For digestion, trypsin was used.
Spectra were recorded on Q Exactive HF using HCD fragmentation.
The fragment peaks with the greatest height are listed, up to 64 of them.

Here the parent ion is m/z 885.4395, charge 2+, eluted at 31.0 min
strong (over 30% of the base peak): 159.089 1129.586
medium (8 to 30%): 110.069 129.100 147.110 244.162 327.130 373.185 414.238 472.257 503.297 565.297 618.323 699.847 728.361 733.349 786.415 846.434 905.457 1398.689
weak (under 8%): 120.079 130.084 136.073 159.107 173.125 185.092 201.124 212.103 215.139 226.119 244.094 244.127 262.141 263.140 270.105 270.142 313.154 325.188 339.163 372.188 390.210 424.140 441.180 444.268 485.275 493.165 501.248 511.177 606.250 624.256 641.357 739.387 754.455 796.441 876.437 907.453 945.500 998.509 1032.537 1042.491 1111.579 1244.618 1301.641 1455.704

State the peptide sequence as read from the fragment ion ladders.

The precursor at m/z 885.4395, charge 2+, has a neutral mass of 1768.864 Da.

y ladder (C-terminus first), start = water + proton (19.018):
y(n) 390.210: +371.192 = an unread stretch
y(n) 503.297: +113.087 = L/I
y(n) 618.323: +115.026 = D
y(n) 733.349: +115.026 = D
y(n) 846.434: +113.085 = L/I
y(n) 945.500: +99.066 = V
y(n) 1032.537: +87.037 = S
y(n) 1129.586: +97.049 = P
y(n) 1244.618: +115.032 = D
y(n) 1301.641: +57.023 = G
y(n) 1398.689: +97.048 = P
y(n) 1455.704: +57.015 = G
Delta (MH+ - last y): 314.17 = a gap that fits K + W (order open)

b ladder as read from the N-terminus, with a proton (1.007) as the base:
b2 201.124: +200.117 = a gap that fits L/I + S, or T + V (order open)
b4 372.188: +171.064 = a gap that fits G + N (order open)

Across the two ladders, b 201.124 to the complement of y 1455.704: 114.05 = N

These steps get as far as [200.117]NGPGDPSVLDDL[371.192], leaving the gaps open. Each L may be isoleucine.

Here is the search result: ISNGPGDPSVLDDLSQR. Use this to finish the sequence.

IS accounts for the 200.117 gap (calc. 200.116).
SQR accounts for the 371.192 gap (calc. 371.192).
The whole peptide comes to 1768.859 Da, against 1768.864 measured.

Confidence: 99%
Peaks accounted for: internal-PS at 185.092 | b2 at 201.124 | internal-GPG at 212.103 | internal-GPGD at 327.130 | b4 at 372.188 | y3-NH3 at 373.185 | y3 at 390.210 | y4 at 503.297 | y10²⁺ at 565.297 | y5 at 618.323 | y13²⁺ at 699.847 | y14²⁺ at 728.361 | y6 at 733.349 | y7 at 846.434 | p-H2O²⁺ at 876.437 | y8 at 945.500 | y9 at 1032.537 | y10-H2O at 1111.579 | y10 at 1129.586 | y11 at 1244.618 | y12 at 1301.641 | y13 at 1398.689 | y14 at 1455.704